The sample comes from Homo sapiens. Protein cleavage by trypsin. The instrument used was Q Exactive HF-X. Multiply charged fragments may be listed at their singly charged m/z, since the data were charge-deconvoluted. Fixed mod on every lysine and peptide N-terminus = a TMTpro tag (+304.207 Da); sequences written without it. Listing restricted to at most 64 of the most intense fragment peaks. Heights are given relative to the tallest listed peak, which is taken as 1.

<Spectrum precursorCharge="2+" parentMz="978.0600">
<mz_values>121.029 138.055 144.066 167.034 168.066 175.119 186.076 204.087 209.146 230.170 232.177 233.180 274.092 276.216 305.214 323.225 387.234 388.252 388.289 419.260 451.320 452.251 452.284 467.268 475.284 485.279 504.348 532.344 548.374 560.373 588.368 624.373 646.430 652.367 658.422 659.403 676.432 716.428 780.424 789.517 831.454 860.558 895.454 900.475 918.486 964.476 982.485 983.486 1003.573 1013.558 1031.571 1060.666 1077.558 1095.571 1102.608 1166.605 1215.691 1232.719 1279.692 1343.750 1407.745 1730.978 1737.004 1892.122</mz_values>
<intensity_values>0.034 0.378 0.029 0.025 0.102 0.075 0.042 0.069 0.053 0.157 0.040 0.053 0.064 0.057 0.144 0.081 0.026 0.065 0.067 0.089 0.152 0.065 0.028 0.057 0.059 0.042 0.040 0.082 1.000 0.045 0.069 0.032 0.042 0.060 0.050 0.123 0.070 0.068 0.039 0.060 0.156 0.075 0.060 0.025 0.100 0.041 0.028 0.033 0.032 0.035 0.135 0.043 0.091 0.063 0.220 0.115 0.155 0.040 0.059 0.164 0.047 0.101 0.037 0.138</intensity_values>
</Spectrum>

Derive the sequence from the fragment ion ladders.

A precursor at m/z 978.0600 with charge 2+ means a neutral mass of 1954.105 Da.

y-ion ladder, read starting at the C-terminus, from H2O plus a proton (19.018):
y1 451.320: +432.302 = K(+304.21)
y2 548.374: +97.054 = P
y3 676.432: +128.058 = Q
y4 789.517: +113.085 = L/I
y5 860.558: +71.041 = A
y7 1060.666: +200.108 = a gap consistent with L/I + S, or T + V
Difference between MH+ and the last y ion: 894.45 = residues left unassigned

The b series is read from the N-terminus and starts from a proton (1.007):
b1 452.251: +451.244 = M(+15.99) with the terminal +304.21
b3 652.367: +200.116 = a gap consistent with L/I + S, or T + V
b4 780.424: +128.057 = Q
b5 895.454: +115.030 = D
b6 982.485: +87.031 = S
b7 1095.571: +113.086 = L/I
b8 1166.605: +71.034 = A
b9 1279.692: +113.087 = L/I
b10 1407.745: +128.053 = Q
Subtracting water and the last b ion from MH+: 529.36 = a gap consistent with K(+304.21) + P

Partial sequence: M[+15.9949]<gap 200.116>QDSLALQPK. L stands for leucine or isoleucine, which have the same mass.

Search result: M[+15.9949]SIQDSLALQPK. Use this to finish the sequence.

200.116 Da is SI, whose residues add up to 200.116.
Its calculated mass is 1954.105 Da, and the precursor gives 1954.105.

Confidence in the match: 0.99
Interpreted peaks:
y1 451.320
y2 548.374
y3 676.432
y4 789.517
y5 860.558
y7 1060.666
b1 452.251
b3 652.367
b4 780.424
b5 895.454
b6 982.485
b7 1095.571
b8 1166.605
b9 1279.692
b10 1407.745
y3-H2O 658.422
y3-NH3 659.403
b2-CH4SO 475.284
b3-CH4SO 588.368
b4-CH4SO 716.428
b5-CH4SO 831.454
b6-CH4SO 918.486
b6-H2O 964.476
b7-CH4SO 1031.571
b7-H2O 1077.558
b8-CH4SO 1102.608
b9-CH4SO 1215.691
b10-CH4SO 1343.750
a3 624.373
tag ion 305.214
b6 13C 983.486